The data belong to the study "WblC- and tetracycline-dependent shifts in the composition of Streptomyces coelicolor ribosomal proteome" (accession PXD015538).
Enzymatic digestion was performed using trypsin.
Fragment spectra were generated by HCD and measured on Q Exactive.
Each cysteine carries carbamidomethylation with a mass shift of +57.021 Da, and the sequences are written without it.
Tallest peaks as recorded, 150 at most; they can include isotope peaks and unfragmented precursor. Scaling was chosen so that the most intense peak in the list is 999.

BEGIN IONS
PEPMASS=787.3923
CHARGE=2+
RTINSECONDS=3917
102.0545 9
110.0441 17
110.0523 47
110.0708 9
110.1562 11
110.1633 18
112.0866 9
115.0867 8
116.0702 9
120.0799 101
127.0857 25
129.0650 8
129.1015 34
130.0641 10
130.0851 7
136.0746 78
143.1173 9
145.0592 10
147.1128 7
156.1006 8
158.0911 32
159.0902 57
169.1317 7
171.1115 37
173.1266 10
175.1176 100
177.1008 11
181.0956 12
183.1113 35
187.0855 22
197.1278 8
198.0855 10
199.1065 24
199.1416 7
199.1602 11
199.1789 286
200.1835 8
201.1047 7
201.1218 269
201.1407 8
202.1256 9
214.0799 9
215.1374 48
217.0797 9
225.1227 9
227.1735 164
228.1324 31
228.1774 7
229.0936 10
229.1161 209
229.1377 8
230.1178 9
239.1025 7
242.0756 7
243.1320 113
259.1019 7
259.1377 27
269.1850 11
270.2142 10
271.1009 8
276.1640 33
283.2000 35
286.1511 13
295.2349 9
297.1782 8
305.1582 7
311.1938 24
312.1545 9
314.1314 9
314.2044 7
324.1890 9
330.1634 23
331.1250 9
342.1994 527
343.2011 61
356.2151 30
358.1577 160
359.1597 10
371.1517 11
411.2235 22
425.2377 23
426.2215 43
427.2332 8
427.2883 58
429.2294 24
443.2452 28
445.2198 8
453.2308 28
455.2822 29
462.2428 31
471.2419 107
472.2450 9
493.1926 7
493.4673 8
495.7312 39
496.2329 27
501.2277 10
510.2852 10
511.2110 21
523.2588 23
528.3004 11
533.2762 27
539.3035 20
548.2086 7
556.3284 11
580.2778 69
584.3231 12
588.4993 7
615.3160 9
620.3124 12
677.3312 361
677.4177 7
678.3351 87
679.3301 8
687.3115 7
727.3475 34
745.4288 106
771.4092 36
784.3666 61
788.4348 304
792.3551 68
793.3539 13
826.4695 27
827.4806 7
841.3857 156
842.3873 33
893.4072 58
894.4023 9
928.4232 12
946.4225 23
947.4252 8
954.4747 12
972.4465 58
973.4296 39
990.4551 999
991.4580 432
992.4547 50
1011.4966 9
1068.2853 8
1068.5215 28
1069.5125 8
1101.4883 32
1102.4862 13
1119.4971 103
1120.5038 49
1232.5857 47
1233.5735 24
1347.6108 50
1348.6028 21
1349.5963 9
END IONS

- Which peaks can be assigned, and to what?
  102.0545 immonium E
112.0866 immonium R-NH3
145.0592 internal GS
158.0911 y1-NH3
159.0902 immonium W
171.1115 internal PT-CO
175.1176 y1
181.0956 internal PT-H2O
199.1065 internal PT
199.1789 a2
200.1835 a2 isotope
201.1218 internal LD-CO
202.1256 internal LD-CO isotope
215.1374 internal LE-CO
217.0797 internal TD
225.1227 internal LE-H2O
227.1735 b2
228.1774 b2 isotope
229.1161 internal LD
230.1178 internal LD isotope
243.1320 internal LE
259.1377 y2-NH3
276.1640 y2
314.1314 internal PTD
314.2044 a3
324.1890 b3-H2O
331.1250 internal DGSA
342.1994 b3
343.2011 b3 isotope
358.1577 internal DLE
359.1597 internal DLE isotope
371.1517 internal PTDG
427.2883 a4
445.2198 y3-NH3
455.2822 b4
462.2428 y3
471.2419 internal LDLE
472.2450 internal LDLE isotope
495.7312 y9++
496.2329 y9++ isotope
533.2762 y4
556.3284 a5
584.3231 b5
620.3124 y5
677.3312 y6
678.3351 y6 isotope
792.3551 y7
793.3539 y7 isotope
893.4072 y8
954.4747 b9
972.4465 y9-H2O
973.4296 y9-NH3
990.4551 y9
991.4580 y9 isotope
992.4547 y9 2nd isotope
1101.4883 y10-H2O
1102.4862 y10-H2O isotope
1119.4971 y10
1120.5038 y10 isotope
1232.5857 y11
1347.6108 y12
1348.6028 y12 isotope
1349.5963 y12 2nd isotope

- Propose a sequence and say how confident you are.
  LLDLEPTDGSAWTR
Estimated confidence: 99%